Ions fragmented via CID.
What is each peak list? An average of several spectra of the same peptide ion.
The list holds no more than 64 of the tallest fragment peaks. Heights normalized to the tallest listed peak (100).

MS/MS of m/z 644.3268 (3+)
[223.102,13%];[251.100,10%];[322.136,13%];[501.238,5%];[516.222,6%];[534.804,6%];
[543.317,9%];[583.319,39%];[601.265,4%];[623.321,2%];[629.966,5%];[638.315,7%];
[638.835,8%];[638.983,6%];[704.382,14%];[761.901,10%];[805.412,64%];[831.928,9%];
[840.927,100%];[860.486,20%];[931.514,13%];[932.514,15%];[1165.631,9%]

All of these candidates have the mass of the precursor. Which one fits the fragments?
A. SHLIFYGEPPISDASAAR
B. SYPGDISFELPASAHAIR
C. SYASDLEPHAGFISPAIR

Candidate C. Number of matched b and y ions: 0 for A, 2 for B and 11 for C.

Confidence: 0.99
Assignments: 543.32 y5+ | 860.49 y8+ | 931.51 y9+ | 1165.63 y11+ | 583.32 y11++ | 704.38 y13++ | 761.90 y14++ | 805.41 y15++ | 840.93 y16++ | 251.10 b2+ | 322.14 b3+ | 638.84 y12-H2O++ | 831.93 y16-H2O++ | 223.10 a2+ | 638.32 precursor-H2O+++ | 623.32 internal-PHAGFI | 932.51 y9+ isotope